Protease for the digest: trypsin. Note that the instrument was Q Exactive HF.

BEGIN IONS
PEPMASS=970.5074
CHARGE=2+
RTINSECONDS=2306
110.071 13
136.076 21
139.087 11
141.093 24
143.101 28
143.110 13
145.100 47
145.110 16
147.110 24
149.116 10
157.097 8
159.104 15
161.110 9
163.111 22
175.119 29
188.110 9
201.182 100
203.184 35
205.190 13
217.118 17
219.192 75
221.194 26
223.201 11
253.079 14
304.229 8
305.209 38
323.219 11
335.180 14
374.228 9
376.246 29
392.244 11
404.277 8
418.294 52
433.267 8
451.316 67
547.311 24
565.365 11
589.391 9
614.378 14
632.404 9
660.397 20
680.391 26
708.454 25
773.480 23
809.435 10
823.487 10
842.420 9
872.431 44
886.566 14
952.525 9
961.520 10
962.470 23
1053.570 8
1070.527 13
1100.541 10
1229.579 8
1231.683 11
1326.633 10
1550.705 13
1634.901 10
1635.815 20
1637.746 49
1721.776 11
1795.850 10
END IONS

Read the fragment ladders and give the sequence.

The precursor at m/z 970.5074 with charge 2+ has a neutral mass of 1939.000 Da.

b ladder as read from the N-terminus, with a proton (1.007) as the base:
b1 418.294: +417.287 = L/I with the terminal +304.21
b2 565.365: +147.071 = F
b3 680.391: +115.026 = D
b4 809.435: +129.044 = E
b6 1070.527: +261.092 = perhaps C(+57.02) + T, or F + N, or M(+15.99) + N (order unknown)
b8 1326.633: +256.106 = maybe Q + Q
The last b ion falls 595.36 short of MH+ minus water, which corresponds to perhaps K(+304.21) + Y (order unknown)

Together the steps give (itraq8)-LFDE[261.092 Da][256.106 Da][595.36 Da], with each open stretch written as its mass. Read L as L or I.

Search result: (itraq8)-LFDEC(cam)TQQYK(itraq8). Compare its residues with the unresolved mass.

261.092: C(cam)T, 261.078 by calculation
256.106: QQ, 256.117 by calculation
595.36: YK(itraq8), 595.364 by calculation
The whole peptide comes to 1938.997 Da, against 1939.000 measured.

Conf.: 99%
Peak labels: y1 = 451.32; b1 = 418.29; b3 = 680.39; Y immonium = 136.08; y2 = 614.38; b6 = 1070.53; b2 = 565.37; b4 = 809.44; b8 = 1326.63